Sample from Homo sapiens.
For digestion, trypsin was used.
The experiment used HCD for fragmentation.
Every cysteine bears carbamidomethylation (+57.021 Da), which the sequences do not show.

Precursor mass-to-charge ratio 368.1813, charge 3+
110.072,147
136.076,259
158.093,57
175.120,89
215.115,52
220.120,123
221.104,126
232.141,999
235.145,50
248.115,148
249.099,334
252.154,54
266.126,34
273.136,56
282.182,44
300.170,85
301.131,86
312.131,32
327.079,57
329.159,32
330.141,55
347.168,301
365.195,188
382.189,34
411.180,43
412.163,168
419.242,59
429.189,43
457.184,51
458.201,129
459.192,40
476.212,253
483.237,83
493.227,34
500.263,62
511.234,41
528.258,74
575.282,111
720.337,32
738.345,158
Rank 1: VQHYVEN[Deamidated]GR
Assignment confidence: 0.99
Modifications: deamidation on N7; Chemical formula: C47H71N15O16; Calculated mass: 1101.5203 Da; Precursor mass error: +1.6 ppm; Intensity explained: 68%; Bond coverage: 6 of 8
Assigned peaks:
y2: 232.141
y3: 347.168
immonium Y: 136.076
y4: 476.212
b3: 365.195
y6: 738.345
immonium H: 110.072
y4-H2O: 458.201
y5: 575.282
y1: 175.120
internal HY: 301.131
b4: 528.258
a4: 500.263
y1-NH3: 158.093
internal HY-CO: 273.136
y3-NH3: 330.141
y2-NH3: 215.115
internal QHY: 429.189
b4-NH3: 511.234
internal QH: 266.126
y8-H2O++: 493.227
y3-H2O: 329.159
y6-H2O: 720.337